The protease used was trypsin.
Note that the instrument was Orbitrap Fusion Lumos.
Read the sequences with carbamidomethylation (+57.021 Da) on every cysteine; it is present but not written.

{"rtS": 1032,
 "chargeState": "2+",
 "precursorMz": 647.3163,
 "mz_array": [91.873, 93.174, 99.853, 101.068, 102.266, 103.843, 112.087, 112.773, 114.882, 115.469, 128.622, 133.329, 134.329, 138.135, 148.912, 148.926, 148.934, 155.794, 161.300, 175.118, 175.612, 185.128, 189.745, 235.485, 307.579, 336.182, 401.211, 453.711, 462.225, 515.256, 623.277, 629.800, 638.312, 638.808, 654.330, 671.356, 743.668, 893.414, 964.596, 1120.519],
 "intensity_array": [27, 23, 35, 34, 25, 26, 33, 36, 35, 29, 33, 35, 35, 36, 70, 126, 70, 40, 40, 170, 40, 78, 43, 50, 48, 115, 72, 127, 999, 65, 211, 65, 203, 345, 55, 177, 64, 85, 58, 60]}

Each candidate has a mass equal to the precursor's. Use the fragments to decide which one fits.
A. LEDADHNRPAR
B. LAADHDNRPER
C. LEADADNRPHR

LAADHDNRPER (B). Matched b and y ion counts: 1 for A, 8 for B and 1 for C.

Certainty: 0.95
Identified fragments: Imm-R-NH3 (112.087); y(1) (175.118); b(2) (185.128); y(5)^2+ (336.182); y(3) (401.211); y(7)-NH3^2+ (453.711); y(7)^2+ (462.225); b(6) (623.277); precursor-H2O^2+ (638.312); precursor-NH3^2+ (638.808); y(5)-NH3 (654.330); y(5) (671.356); b(8) (893.414)